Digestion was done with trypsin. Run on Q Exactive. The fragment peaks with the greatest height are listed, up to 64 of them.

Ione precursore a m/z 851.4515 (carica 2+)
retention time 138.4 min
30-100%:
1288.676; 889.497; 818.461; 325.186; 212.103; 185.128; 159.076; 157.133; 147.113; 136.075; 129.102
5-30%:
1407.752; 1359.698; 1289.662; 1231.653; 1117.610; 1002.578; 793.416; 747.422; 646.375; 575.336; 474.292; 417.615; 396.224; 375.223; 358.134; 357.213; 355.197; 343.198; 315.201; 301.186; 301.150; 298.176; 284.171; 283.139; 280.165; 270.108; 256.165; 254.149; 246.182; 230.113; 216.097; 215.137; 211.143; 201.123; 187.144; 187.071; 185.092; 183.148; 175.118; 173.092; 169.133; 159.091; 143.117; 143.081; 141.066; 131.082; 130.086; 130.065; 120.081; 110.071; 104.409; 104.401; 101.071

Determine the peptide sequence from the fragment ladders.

The precursor has m/z 851.4515 and charge 2+, which gives a neutral mass of 1700.888 Da.

Series: y; read from: C-terminus; start: water plus a proton (19.018):
y1 147.113: +128.095 = K
y2 246.182: +99.069 = V
y3 375.223: +129.041 = E
y4 474.292: +99.069 = V
y5 575.336: +101.044 = T
y6 646.375: +71.039 = A
y7 747.422: +101.047 = T
y8 818.461: +71.039 = A
y9 889.497: +71.036 = A
y10 1002.578: +113.081 = L/I
y11 1117.610: +115.032 = D
y12 1231.653: +114.043 = N
y13 1288.676: +57.023 = G
y14 1359.698: +71.022 = A
Intact peptide (MH+) less the final y ion: 342.20 = a gap that could be R + W

b ions, from the N-terminus, starting at a proton (1.007):
b2 185.128: +184.121 = a gap that could be A + L/I
b3 256.165: +71.037 = A
b4 343.198: +87.033 = S

Together the steps give (184.121 Da)ASAGNDLAATATVEVK, with each open stretch written as its mass. L stands for leucine or isoleucine, which have the same mass.

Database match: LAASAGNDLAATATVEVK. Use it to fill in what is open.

Gap 184.121 -> LA (184.121)
Whole peptide: calculated 1700.894 Da, measured 1700.888.

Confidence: 0.99
Peak annotations:
b_2: 185.128
y_9: 889.497
a_2: 157.133
y_13: 1288.676
b_4-H2O: 325.186
y_1-H2O: 129.102
y_1: 147.113
int AS: 159.076
int AAS-H2O: 212.103
y_8: 818.461
y_2: 246.182
b_3: 256.165
y_10: 1002.578
y_7: 747.422
y_3: 375.223
y_5: 575.336
y_6: 646.375
b_4: 343.198
y_1-NH3: 130.086
y_3-H2O: 357.213
int TV: 201.123
int AASA: 301.150
y_11: 1117.610
int AAS: 230.113
y_14: 1359.698
int AS-H2O: 141.066
y_4: 474.292
int AS-CO: 131.082
int AT: 173.092
int SAG: 216.097
y_12: 1231.653
b_5-H2O: 396.224
int AGND: 358.134
a_4: 315.201
int AA: 143.081